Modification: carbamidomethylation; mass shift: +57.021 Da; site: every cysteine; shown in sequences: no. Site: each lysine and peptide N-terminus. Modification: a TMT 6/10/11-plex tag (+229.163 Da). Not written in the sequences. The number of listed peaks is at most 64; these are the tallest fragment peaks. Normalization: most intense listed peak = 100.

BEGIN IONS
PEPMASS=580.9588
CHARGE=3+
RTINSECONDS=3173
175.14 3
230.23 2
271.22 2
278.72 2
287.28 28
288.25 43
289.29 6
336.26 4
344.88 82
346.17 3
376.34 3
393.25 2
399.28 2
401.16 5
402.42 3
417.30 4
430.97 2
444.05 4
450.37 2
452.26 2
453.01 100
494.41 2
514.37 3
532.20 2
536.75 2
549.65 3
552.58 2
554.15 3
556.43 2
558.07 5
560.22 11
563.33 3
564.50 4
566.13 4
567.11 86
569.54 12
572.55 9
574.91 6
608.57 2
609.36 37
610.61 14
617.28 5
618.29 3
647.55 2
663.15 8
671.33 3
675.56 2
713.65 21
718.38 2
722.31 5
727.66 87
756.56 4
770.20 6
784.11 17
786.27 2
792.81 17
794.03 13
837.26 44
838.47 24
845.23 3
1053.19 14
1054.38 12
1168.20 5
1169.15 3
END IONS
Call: YTDLDTDDRELR
Certainty: almost certain
PTMs: only the fixed ones
Calculated mass: 1739.8529 Da
Matched intensity: 67%
Bonds covered: 8 of 11
From protein: FRAS1-related extracellular matrix protein 2 (FREM2, Q5SZK8)
Protein positions: 728-739
Assigned peaks:
175.14,y1+
287.28,y4++
288.25,y2+
344.88,y5++
417.30,y3+
453.01,y7++
567.11,y9++
609.36,b3+
722.31,b4+
727.66,b10++
784.11,b11++
837.26,b5+
1053.19,b7+

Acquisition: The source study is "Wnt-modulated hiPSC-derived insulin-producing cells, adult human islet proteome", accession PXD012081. The sample was sourced from Homo sapiens. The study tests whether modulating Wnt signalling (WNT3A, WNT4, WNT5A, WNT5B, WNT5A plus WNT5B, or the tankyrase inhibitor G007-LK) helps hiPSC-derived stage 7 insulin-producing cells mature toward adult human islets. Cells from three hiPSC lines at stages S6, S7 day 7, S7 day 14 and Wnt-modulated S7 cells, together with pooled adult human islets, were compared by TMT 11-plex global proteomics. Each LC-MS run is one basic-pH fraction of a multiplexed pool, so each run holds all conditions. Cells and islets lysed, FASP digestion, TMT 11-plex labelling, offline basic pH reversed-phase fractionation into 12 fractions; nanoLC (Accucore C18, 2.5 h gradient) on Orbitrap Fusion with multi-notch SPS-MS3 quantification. Recorded for this sample: run type: fraction series; material: hiPSC-derived pancreatic endocrine cells and adult pancreatic islets (mixed in TMT pool); extract: basic pH reversed-phase peptide fraction. The protease used was trypsin. The measurements used Orbitrap Fusion as the mass spectrometer and CID for fragmentation. The fragment scans are low resolution (about ±0.5 m/z).